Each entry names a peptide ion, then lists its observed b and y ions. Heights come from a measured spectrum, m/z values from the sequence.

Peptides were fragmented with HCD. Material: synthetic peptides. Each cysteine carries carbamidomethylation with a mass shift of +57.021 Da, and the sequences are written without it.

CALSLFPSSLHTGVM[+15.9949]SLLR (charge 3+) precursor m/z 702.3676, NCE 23
175.119 [2] y1
232.075 [53] b2
345.159 [50] b3
432.191 [12] b4
545.275 [10] b5
615.337 [2] y11^2
635.354 [2] y5
692.344 [7] b6
707.380 [82] y13^2
780.914 [92] y14^2
789.396 [5] b7
791.444 [2] y7
837.456 [46] y15^2
880.972 [100] y16^2
892.492 [2] y8
937.514 [82] y17^2
973.032 [6] y18^2
1029.551 [3] y9

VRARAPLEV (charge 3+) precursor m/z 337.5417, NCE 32
118.086 [100] y1
242.161 [72] b4^2
256.177 [7] b2
277.680 [57] b5^2
326.206 [65] b6^2
327.214 [4] b3
382.748 [82] b7^2
447.269 [75] b8^2
483.315 [5] b4
554.352 [3] b5
651.405 [14] b6
764.489 [7] b7

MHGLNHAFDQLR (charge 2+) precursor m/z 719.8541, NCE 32
175.119 [18] y1
269.107 [100] b2
288.203 [3] y2
326.128 [47] b3
416.262 [50] y3
439.212 [13] b4
443.730 [10] y7^2
500.752 [7] y8^2
512.227 [1] b9^2
531.289 [12] y4
553.255 [13] b5
557.294 [4] y9^2
576.256 [2] b10^2
585.804 [61] y10^2
632.798 [2] b11^2
654.334 [83] y11^2
678.357 [30] y5
690.314 [10] b6
749.394 [50] y6
761.351 [6] b7
886.453 [43] y7
908.420 [3] b8
1000.496 [46] y8
1023.447 [9] b9
1113.580 [20] y9
1151.505 [2] b10
1170.601 [87] y10
1264.589 [3] b11
1307.660 [5] y11

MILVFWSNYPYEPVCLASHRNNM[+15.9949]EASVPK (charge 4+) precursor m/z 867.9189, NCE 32
147.113 [6] y1
244.166 [55] y2
245.132 [100] b2
343.234 [3] y3
358.216 [79] b3
430.266 [4] y4
457.284 [21] b4
501.303 [4] y5
604.353 [6] b5
642.649 [6] y17^3
649.817 [3] y11^2
693.333 [2] y12^2
728.852 [4] y13^2
772.368 [22] y20^3
785.394 [3] y14^2
826.723 [6] y21^3
865.409 [7] y15^2
914.943 [3] y16^2
963.470 [43] y17^2
1005.467 [6] y9
1027.991 [17] y18^2
1109.523 [14] y19^2
1154.550 [6] b19^2
1154.570 [6] b9
1158.049 [56] y20^2
1239.581 [7] y21^2

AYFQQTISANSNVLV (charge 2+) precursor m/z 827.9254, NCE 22
231.170 [100] y2
235.108 [8] b2
382.176 [15] b3
510.235 [13] b4
531.314 [7] y5
638.293 [31] b5
645.357 [16] y6
716.394 [13] y7
739.341 [30] b6
803.426 [68] y8
852.425 [78] b7
939.457 [12] b8
1010.494 [11] b9
1017.557 [9] y10
1325.612 [13] b12
1424.680 [39] b13

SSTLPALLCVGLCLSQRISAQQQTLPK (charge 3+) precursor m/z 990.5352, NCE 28
147.113 [11] y1
175.071 [3] b2
244.166 [38] y2
276.119 [36] b3
357.250 [6] y3
389.203 [16] b4
486.256 [3] b5
557.293 [8] b6
635.367 [3] y11^2
670.377 [11] b7
699.397 [4] y12^2
799.455 [4] y14^2
842.473 [5] y7
879.470 [7] y15^2
913.510 [4] y8
936.012 [5] y16^2
943.492 [5] b9
964.523 [28] y17^2
1000.542 [5] y9
1014.057 [11] y18^2
1094.072 [37] y19^2
1150.614 [34] y20^2
1207.156 [14] y21^2
1242.675 [9] y22^2
1291.201 [100] y23^2
1347.743 [3] y24^2
1363.720 [3] b25^2
1372.696 [4] b13

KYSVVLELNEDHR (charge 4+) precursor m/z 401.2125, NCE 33
156.593 [3] y2^2
175.119 [100] y1
214.106 [2] y3^2
278.627 [2] y4^2
292.166 [14] b2
312.178 [85] y2
335.649 [13] y5^2
379.198 [8] b3
392.191 [25] y6^2
410.234 [3] b7^2
427.205 [13] y3
456.712 [9] y7^2
478.266 [44] b4
513.254 [5] y8^2
556.247 [14] y4
577.334 [18] b5
670.290 [33] y5
783.374 [20] y6
912.417 [7] y7

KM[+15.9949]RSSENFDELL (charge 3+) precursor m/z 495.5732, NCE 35
132.102 [100] y1
245.186 [10] y2
425.198 [21] b7^2
498.732 [18] b8^2
556.245 [82] b9^2
620.767 [44] b10^2
735.345 [3] b6
849.388 [5] b7
1111.484 [4] b9

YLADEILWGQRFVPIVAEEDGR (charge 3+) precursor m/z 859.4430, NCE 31
175.119 [21] y1
232.140 [39] y2
277.155 [49] b2
348.192 [14] b3
493.251 [23] y9^2
592.261 [18] b5
673.349 [18] b11^2
705.345 [17] b6
775.358 [18] y7
786.910 [31] y14^2
879.950 [48] y15^2
936.492 [40] y16^2
985.495 [93] y9
993.034 [39] y17^2
1057.555 [63] y18^2
1115.069 [20] y19^2
1115.581 [40] b19^2
1150.587 [100] y20^2
1207.129 [19] y21^2

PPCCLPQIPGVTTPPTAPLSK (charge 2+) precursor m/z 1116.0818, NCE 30
147.113 [13] y1
234.145 [23] y2
444.282 [82] y4
515.174 [18] b4
515.319 [15] y5
628.258 [42] b5
810.472 [100] y8
853.370 [22] b7
966.454 [93] b8
1219.596 [15] b11
1265.710 [40] y13
1421.692 [38] b13
1603.905 [23] y16
1787.882 [14] b17

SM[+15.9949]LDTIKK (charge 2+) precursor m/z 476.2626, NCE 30
147.113 [27] y1
235.075 [48] b2
275.208 [23] y2
348.159 [8] b3
359.229 [4] y6^2
388.292 [5] y3
432.747 [18] y7^2
463.186 [5] b4
489.340 [17] y4
564.233 [4] b5
604.366 [32] y5
717.451 [100] y6